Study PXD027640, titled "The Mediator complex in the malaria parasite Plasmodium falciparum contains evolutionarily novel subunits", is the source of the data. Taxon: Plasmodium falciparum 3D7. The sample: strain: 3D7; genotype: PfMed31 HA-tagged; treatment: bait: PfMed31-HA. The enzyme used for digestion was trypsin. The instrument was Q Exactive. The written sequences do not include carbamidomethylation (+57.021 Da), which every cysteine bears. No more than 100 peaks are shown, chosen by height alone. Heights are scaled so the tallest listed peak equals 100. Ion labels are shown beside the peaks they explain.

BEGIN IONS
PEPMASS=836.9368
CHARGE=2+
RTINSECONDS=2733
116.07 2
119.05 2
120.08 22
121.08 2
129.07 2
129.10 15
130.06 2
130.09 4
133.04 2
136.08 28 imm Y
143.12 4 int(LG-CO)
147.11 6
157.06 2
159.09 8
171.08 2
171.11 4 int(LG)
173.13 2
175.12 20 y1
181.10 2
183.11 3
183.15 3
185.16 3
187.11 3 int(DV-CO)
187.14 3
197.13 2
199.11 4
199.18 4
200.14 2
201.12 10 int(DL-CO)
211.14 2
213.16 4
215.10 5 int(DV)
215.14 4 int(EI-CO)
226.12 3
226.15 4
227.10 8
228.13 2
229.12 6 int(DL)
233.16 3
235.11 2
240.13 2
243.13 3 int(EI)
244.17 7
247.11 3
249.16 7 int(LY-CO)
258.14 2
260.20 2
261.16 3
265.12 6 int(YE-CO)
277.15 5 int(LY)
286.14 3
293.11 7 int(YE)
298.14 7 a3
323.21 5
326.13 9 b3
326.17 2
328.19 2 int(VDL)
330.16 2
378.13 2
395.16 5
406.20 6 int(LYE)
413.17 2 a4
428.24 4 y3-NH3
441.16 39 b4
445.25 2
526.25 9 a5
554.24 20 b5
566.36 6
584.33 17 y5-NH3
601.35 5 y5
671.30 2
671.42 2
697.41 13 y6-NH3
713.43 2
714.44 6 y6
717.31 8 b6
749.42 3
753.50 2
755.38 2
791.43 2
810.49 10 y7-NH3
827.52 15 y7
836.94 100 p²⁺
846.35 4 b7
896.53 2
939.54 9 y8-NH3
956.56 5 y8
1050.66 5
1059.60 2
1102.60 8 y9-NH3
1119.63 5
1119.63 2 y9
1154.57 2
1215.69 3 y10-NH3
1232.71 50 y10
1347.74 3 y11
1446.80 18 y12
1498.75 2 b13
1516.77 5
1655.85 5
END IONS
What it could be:
* [-17.0265]-QDVDLYEILGVNRR - 99%
Mods: cyclisation to pyroglutamate on the N-terminus
Elemental formula: C73H117N21O24
Cleavages seen: 9 of 13
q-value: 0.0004
Protein: DnaJ protein, putative (PF3D7_1473200, Q8IKA6)
Residues: 5-18
Organism: Plasmodium falciparum
Stretches of unproven order: Q1-D2, G10-R13